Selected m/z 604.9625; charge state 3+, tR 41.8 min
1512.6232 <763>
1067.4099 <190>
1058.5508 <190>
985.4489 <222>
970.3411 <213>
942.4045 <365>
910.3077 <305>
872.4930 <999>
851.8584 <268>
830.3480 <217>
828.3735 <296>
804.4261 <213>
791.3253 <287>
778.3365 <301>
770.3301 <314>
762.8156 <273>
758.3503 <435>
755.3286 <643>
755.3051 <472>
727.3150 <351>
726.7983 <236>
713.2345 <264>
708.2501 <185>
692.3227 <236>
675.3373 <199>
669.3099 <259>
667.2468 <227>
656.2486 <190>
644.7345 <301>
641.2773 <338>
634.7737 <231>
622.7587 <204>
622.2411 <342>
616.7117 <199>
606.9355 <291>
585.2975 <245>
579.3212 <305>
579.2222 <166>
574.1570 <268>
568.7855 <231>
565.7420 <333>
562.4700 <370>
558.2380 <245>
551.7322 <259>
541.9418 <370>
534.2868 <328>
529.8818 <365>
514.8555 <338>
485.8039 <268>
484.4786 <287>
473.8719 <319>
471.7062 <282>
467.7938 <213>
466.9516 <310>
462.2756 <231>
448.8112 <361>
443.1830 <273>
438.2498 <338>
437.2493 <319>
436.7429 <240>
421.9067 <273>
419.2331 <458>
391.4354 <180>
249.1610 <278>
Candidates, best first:
1) AHM(ox)ADNVWPAEIPAFK (prob. 0.90)
Modified residues: oxidation on M3; Chemical formula: C83H121N21O23S; Mass error: -0.5 ppm; Bond coverage: 4 of 15; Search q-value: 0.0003; From protein: 2-oxoglutarate-dependent ethylene/succinate-forming enzyme (CCNA_00200, A0A0H3C4P2); Taxon: Caulobacter vibrioides; Measured neutral mass: 1811.866 Da; Order taken from the database: A1-N6, P9-I12, P13-K16
Annotated peaks:
| m/z | ion |
|---|---|
| 436.74 | y8²⁺ |
| 462.28 | y4 |
| 579.32 | y10²⁺ |
| 656.25 | b6 |
| 727.32 | a7 |
| 755.31 | b7 |
| 872.49 | y8 |
| 1058.55 | y9 |

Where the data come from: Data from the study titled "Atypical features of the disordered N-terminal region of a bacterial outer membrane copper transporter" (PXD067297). The sample was taken from Caulobacter vibrioides NA1000. Experimental condition: strain: NA1000; medium: PYE. The protease here was trypsin. Analysis was carried out on timsTOF Pro.